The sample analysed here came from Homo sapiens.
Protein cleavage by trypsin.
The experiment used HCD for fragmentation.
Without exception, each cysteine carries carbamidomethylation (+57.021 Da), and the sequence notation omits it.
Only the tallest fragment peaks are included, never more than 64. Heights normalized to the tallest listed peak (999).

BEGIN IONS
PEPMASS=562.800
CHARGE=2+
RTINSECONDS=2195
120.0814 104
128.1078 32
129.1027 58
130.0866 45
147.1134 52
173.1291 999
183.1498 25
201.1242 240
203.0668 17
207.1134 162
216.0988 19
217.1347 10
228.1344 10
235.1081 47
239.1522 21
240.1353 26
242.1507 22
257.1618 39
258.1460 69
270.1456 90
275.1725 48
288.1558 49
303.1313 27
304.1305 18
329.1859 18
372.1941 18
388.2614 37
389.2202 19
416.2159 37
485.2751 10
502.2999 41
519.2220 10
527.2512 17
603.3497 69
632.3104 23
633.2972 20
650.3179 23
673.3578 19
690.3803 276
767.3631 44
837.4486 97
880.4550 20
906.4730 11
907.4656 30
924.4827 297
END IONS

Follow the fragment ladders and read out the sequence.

The precursor is at m/z 562.800, its charge is 2+, and its neutral mass is 1123.585 Da.

y series from the C-terminal end, starting value H2O + H+ (19.018):
y1 147.1134: +128.0956 = K
y2 275.1725: +128.0591 = Q
y3 388.2614: +113.0889 = L/I
y4 502.2999: +114.0385 = N
y5 603.3497: +101.0498 = T
y6 690.3803: +87.0306 = S
y7 837.4486: +147.0683 = F
y8 924.4827: +87.0341 = S
Interval from the last y ion to the full peptide (MH+): 200.11 = perhaps L/I + S, or T + V (order unknown)

Start at 1.007 (a proton) and follow the b series from the N-terminus:
b2 201.1242: +200.1169 = perhaps L/I + S, or T + V (order unknown)
b3 288.1558: +87.0316 = S

The steps fix <gap 200.1169>SFSTNLQK, where a mass stands for residues that they leave open. L is written for L/I.

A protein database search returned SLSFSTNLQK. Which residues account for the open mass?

200.1169 Da is SL, whose residues add up to 200.116.
Whole peptide: calculated 1123.587 Da, measured 1123.585.

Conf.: high
Matched peaks: 120.0814 is imm F, 129.1027 is y1-H2O, 130.0866 is y1-NH3, 147.1134 is y1, 173.1291 is a2, 201.1242 is b2, 207.1134 is int(SF-CO), 216.0988 is int(TN), 228.1344 is int(NL), 235.1081 is int(SF), 242.1507 is int(LQ), 257.1618 is y2-H2O, 258.1460 is y2-NH3, 270.1456 is b3-H2O, 275.1725 is y2, 288.1558 is b3, 303.1313 is int(STN), 329.1859 is int(TNL), 388.2614 is y3, 416.2159 is int(STNL), 485.2751 is y4-NH3, 502.2999 is y4, 603.3497 is y5, 673.3578 is y6-NH3, 690.3803 is y6, 837.4486 is y7, 906.4730 is y8-H2O, 924.4827 is y8